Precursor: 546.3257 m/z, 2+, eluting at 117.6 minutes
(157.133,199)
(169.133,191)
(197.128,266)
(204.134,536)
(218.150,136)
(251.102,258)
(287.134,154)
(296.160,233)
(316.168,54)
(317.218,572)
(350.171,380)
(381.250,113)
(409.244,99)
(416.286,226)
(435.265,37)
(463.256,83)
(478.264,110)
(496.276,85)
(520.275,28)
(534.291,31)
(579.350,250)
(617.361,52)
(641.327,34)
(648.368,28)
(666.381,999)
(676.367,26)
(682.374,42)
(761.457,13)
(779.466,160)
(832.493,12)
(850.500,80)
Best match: QIALSYVIGK [confident, 99%]
Mods: none; Precursor error: -1.6 ppm; Matched intensity: 74%; Source protein: Alpha-2-macroglobulin isoform X1 (LOC106612536, A0ABM3FAW8)
Peak annotations:
204.134  y2
317.218  y3
416.286  y4
579.350  y5
666.381  y6
779.466  y7
850.500  y8
676.367  b6
648.368  y6-H2O
761.457  y7-H2O
832.493  y8-H2O
296.160  b3-NH3
409.244  b4-NH3
496.276  b5-NH3
251.102  int SY
350.171  int SYV
463.256  int LSYV

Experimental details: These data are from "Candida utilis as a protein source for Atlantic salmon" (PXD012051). Sample source (organism): Salmo salar. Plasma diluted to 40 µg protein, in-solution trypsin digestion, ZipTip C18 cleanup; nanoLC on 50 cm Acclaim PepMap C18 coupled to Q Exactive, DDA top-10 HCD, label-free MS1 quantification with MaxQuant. Conditions of this sample: material: blood plasma. The proteins underwent trypsin digestion. Recorded on Q Exactive.